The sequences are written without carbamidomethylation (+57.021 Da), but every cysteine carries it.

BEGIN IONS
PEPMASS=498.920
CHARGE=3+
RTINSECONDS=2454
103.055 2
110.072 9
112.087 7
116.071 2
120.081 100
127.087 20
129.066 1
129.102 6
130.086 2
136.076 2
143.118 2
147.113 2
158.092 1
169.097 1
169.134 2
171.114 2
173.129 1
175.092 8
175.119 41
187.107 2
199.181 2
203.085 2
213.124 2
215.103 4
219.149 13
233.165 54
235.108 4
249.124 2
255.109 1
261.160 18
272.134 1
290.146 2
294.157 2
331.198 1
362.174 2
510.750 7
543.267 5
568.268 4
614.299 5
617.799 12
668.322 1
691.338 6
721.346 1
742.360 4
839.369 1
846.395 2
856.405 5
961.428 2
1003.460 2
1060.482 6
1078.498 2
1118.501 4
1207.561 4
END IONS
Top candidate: IFVDFNQANRDR, probability 0.99
PTMs: none | Molecular formula: C65H99N21O20 | Calculated monoisotopic mass: 1493.7375 Da | Share of listed intensity explained: 72% | Cleavages seen: 6 of 11 | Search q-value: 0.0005 | Neutral mass: 1493.738 Da | Order not shown by the fragments: F5-R10
Peak annotations: 112.087 -> imm. R-NH3 | 120.081 -> imm. F | 158.092 -> y(1)-NH3 | 175.119 -> y(1) | 187.107 -> internal VD-CO | 215.103 -> internal VD | 233.165 -> a(2) | 261.160 -> b(2) | 272.134 -> y(2)-H2O | 290.146 -> y(2) | 362.174 -> internal FVD | 510.750 -> y(8)^2+ | 543.267 -> y(4)-NH3 | 568.268 -> y(9)^2+ | 614.299 -> y(5)-NH3 | 617.799 -> y(10)^2+ | 691.338 -> y(11)^2+ | 742.360 -> y(6)-NH3 | 856.405 -> y(7)-NH3 | 1118.501 -> y(9)-NH3

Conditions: Derived from Microbacterium sp. Proteolytic enzyme: trypsin. Instrument: Q Exactive HF.